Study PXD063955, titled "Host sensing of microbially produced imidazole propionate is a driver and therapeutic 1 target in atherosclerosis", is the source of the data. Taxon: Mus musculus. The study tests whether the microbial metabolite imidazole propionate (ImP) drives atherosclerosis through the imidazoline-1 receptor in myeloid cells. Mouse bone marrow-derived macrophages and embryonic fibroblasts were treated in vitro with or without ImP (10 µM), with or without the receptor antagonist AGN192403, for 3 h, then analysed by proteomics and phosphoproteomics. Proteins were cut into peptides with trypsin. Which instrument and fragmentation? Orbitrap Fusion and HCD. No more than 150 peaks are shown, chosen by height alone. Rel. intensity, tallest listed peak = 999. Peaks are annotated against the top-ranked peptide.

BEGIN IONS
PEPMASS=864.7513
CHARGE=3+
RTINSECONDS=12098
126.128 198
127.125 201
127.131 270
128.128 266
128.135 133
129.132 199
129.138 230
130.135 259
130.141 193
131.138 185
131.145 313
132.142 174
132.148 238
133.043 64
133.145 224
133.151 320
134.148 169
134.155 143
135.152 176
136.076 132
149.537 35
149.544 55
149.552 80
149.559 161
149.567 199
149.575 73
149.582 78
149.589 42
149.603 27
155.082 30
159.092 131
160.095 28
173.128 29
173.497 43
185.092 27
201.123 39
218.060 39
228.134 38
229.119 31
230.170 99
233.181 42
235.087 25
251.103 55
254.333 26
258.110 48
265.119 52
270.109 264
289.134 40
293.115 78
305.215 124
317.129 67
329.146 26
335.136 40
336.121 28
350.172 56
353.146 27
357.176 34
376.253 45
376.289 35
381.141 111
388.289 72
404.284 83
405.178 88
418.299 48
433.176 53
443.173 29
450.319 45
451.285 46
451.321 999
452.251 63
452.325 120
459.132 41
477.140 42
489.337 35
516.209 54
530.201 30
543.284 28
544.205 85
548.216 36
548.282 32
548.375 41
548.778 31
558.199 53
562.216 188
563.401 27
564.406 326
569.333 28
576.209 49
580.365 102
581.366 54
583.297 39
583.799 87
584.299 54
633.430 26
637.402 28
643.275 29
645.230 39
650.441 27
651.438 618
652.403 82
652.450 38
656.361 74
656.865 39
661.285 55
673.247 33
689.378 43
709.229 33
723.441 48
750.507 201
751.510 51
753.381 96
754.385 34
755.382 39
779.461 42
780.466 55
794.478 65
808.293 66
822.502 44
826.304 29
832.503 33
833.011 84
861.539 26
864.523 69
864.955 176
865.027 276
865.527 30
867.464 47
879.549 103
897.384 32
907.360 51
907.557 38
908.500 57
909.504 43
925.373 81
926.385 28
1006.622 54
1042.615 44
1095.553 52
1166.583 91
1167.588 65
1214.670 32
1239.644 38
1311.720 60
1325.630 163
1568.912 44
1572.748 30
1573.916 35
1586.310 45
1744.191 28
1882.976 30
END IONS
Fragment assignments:
m/z 451.321: y1+
m/z 564.406: y2+
m/z 651.438: y3+
m/z 750.507: y4+
m/z 879.549: y5+
m/z 1042.615: y6+
m/z 1214.670: y8+
m/z 1311.720: y9+
m/z 656.361: y9++
m/z 477.140: b5+
m/z 576.209: b6+
m/z 826.304: b8+
m/z 925.373: b9+
m/z 633.430: y3-H2O+
m/z 861.539: y5-H2O+
m/z 459.132: b5-H2O+
m/z 558.199: b6-H2O+
m/z 645.230: b7-H2O+
m/z 808.293: b8-H2O+
m/z 907.360: b9-H2O+
m/z 548.216: a6+
m/z 897.384: a9+
m/z 270.109: int PGD
m/z 317.129: int C(cam)GV
m/z 336.121: int GDY
m/z 350.172: int VSY
m/z 357.176: int VQE
m/z 433.176: int PGDY
m/z 562.216: int PGDYE
m/z 661.285: int PGDYEV
m/z 133.043: imm(C(cam))
m/z 136.076: imm(Y)
m/z 305.215: cleaved tag
m/z 126.128: reporter
m/z 127.125: reporter
m/z 127.131: reporter
m/z 128.128: reporter
m/z 128.135: reporter
m/z 129.132: reporter
m/z 129.138: reporter
m/z 130.135: reporter
m/z 130.141: reporter
m/z 131.138: reporter
m/z 131.145: reporter
m/z 132.142: reporter
m/z 132.148: reporter
m/z 133.145: reporter
m/z 133.151: reporter
m/z 134.148: reporter
m/z 134.155: reporter
m/z 135.152: reporter
m/z 452.325: y1+ isotope
m/z 656.865: y9++ isotope
m/z 751.510: y4+ isotope
Peptide: DGSC(cam)GVSYVVQEPGDYEVSIK(tmtpro) [0.99]
Modifications: carbamidomethylation on C4 and a TMTpro tag on K21
Formula: C106[13C]7H175N25[15N]2O40S
Error: -2.5 ppm
Explained intensity: 60%
Cleavages seen: 12 of 20
Taxon: Mus musculus
Order not shown by the fragments: D1-G5, S7-Y8, V10-E12, G14-D15